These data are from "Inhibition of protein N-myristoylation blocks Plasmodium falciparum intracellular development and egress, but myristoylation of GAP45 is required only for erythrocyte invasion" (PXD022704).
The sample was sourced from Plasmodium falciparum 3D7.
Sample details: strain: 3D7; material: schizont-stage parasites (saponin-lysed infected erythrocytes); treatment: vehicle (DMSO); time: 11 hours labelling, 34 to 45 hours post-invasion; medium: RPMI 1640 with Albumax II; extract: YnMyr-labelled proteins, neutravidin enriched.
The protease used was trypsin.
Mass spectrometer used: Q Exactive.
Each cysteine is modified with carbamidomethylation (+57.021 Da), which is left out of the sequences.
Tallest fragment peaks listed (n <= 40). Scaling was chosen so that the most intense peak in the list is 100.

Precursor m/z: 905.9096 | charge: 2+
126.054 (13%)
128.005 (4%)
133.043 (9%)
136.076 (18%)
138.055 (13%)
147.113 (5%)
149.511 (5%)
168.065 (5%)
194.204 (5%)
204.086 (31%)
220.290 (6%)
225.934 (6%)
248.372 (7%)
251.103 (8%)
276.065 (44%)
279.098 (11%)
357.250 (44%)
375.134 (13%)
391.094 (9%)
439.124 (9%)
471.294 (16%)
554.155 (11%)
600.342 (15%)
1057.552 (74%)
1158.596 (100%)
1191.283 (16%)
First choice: YDCDVTSEQLENPLK
Conf.: secure
PTMs: only the fixed ones
Molecular formula: C76H119N19O30S
Theoretical neutral mass: 1809.8091 Da
Precursor mass error: -2.5 ppm
Bonds covered: 9 of 14
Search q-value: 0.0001
Protein match: H(+)-exporting diphosphatase (PF3D7_1235200, Q8I570)
Species: Plasmodium falciparum
Measured neutral mass: 1809.805 Da
Matched peaks:
133.043: imm(C(cam))
136.076: imm(Y)
147.113: y1
251.103: a2
276.065: internal DC
279.098: b2
357.250: y3
375.134: internal CDV
391.094: internal DCD
439.124: b3
471.294: y4
554.155: b4
600.342: y5
1057.552: y9
1158.596: y10